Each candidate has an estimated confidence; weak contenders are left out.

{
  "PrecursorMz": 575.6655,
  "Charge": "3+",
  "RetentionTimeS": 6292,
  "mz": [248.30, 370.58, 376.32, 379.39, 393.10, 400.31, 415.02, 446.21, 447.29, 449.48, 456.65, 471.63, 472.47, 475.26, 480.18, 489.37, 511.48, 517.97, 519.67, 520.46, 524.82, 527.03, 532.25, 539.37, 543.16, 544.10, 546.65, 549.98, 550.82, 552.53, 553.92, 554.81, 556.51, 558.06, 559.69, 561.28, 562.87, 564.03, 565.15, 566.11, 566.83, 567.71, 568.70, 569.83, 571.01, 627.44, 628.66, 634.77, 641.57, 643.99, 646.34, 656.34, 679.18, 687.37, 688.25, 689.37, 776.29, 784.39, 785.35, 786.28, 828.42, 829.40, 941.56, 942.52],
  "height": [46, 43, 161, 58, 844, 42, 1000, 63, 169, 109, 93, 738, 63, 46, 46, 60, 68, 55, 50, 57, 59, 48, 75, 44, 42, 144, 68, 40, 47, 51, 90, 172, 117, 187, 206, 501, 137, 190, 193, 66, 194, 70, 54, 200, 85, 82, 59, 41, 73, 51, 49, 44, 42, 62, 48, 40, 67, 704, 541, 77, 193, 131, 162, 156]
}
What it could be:
* (+229.16)-LAQSQALPPSSLQR, 0.90
Mods: a TMT 6/10/11-plex tag on the N-terminus; Chemical formula: C72[13C]4H130N21[15N]O23; Calculated mass: 1723.9784 Da; Precursor mass error: -2.1 ppm; Share of listed intensity explained: 33%; Backbone bonds with an ion: 4 of 13; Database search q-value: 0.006; Source protein: Nicastrin (Ncstn, P57716); Location: 415-428; Protein's organism: Mus musculus; Neutral mass: 1723.975 Da; Order taken from the database: L1-A2, Q3-A6, P9-R14
Fragment matches: y7++ (393.10); y8++ (449.48); b7++ (471.63); parent-H2O+++ (569.83); y12++ (656.34); y6+ (687.37); y7+ (784.39); b6+ (828.42); b6+ iso1 (829.40); b7+ (941.56)

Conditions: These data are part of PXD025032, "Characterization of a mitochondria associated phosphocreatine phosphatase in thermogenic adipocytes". Species sampled: Mus musculus. Adipose tissue lysed in SDS buffer, reduced, alkylated, methanol/chloroform precipitated, Lys-C/trypsin digested, C18 cleanup, TMTpro labelled and pooled, basic pH reversed-phase fractionation, LC-MS on Orbitrap Fusion Lumos. The digesting enzyme was trypsin. The instrument in this experiment was Orbitrap Fusion Lumos; ions were fragmented by CID. The fragment scans are low resolution (about ±0.5 m/z).